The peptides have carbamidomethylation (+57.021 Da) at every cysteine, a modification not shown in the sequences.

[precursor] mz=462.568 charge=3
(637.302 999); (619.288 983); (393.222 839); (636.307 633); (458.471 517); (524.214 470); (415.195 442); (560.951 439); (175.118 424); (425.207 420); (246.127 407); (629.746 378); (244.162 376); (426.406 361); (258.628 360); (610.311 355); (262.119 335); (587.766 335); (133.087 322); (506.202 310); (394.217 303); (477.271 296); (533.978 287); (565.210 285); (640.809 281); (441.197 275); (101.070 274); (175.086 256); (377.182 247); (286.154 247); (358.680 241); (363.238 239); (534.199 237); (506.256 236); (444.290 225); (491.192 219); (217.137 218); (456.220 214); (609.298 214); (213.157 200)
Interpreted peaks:
175.118 → y1
246.127 → a2
393.222 → y3
477.271 → internal-LYSL
506.202 → b4-H2O
524.214 → b4
619.288 → b5-H2O
636.307 → y5
637.302 → b5
Match: CLYSLINEAFR - 99%
Chemical formula: C62H96N16O18S; Explained intensity: 36%; Bonds covered: 5 of 10; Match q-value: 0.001

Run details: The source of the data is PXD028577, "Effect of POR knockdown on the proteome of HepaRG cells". Species sampled: Homo sapiens. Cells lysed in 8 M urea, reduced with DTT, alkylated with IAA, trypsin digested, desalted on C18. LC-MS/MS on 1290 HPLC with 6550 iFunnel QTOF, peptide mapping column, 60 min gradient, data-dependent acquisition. Recorded for this sample: strain: HepaRG; material: differentiated HepaRG cells; genotype: vector control. Proteins were proteolysed with trypsin. Spectra from 6550 iFunnel Q-TOF LC/MS.